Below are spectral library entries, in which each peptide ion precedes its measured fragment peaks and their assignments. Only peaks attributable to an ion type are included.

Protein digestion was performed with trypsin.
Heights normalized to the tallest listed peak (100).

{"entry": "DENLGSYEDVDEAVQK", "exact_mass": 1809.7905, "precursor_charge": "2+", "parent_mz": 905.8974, "mzs": [217.078, 359.125, 374.234, 445.271, 472.198, 511.210, 529.218, 574.309, 588.258, 599.221, 616.259, 689.341, 761.304, 762.282, 788.418, 891.333, 903.440, 1014.463, 1032.487, 1195.547, 1282.590, 1283.593, 1339.598, 1566.723], "intensities": [23, 26, 29, 34, 68, 22, 71, 32, 9, 13, 58, 82, 48, 8, 28, 12, 89, 9, 50, 25, 8, 10, 19, 100], "label": ["a(2)", "b(3)", "y(3)", "y(4)", "b(4)", "b(5)-18", "b(5)", "y(5)", "a(6)", "b(6)-17", "b(6)", "y(6)", "b(7)-18", "b(7)-17", "y(7)", "b(8)-17", "y(8)", "y(9)-18", "y(9)", "y(10)", "y(11)", "y(11)+i", "y(12)", "y(14)"]}
Confidence: 0.99

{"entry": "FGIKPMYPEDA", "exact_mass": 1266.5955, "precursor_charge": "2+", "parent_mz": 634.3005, "mzs": [334.115, 342.125, 392.159, 413.157, 431.171, 467.739, 520.255, 532.249, 589.772, 674.364, 809.432, 822.323, 837.427, 950.426, 1063.511], "intensities": [4, 21, 18, 10, 55, 10, 8, 4, 4, 14, 9, 5, 100, 4, 21], "label": ["y(3)", "int. PED", "int. PMY", "y(4)-18", "y(4)", "b(8)(2+)", "int. KPMY", "y(9)(2+)", "b(10)(2+)", "b(6)", "a(7)", "y(7)", "b(7)", "y(8)", "b(9)"]}
Confidence: 0.99

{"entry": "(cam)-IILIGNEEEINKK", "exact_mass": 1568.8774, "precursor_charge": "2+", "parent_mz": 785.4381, "mzs": [284.200, 389.247, 397.274, 502.331, 510.368, 700.394, 760.413, 810.464, 871.462, 889.462, 1003.516, 1060.523, 1156.582, 1173.612, 1286.688, 1295.672, 1569.877], "intensities": [3, 5, 23, 1, 5, 3, 4, 3, 2, 2, 1, 7, 1, 1, 13, 1, 100], "label": ["b(2)", "y(3)", "b(3)", "y(4)", "b(4)", "y(12)(2+)", "y(6)", "b(7)", "y(7)-18", "y(7)", "y(8)", "y(9)", "y(10)-17", "y(10)", "y(11)", "b(11)", "parent"]}
Confidence: 0.90

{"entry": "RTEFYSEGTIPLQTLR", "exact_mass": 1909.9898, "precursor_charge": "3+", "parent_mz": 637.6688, "mzs": [389.245, 517.303, 534.258, 536.231, 630.385, 697.323, 727.440, 784.364, 840.521, 970.419, 998.597, 1071.464], "intensities": [2, 10, 11, 5, 8, 7, 100, 3, 3, 10, 5, 9], "label": ["y(3)", "y(4)", "b(4)", "b(9)(2+)", "y(5)", "b(5)", "y(6)", "b(6)", "y(7)", "b(8)", "y(9)", "b(9)"]}
Confidence: 0.99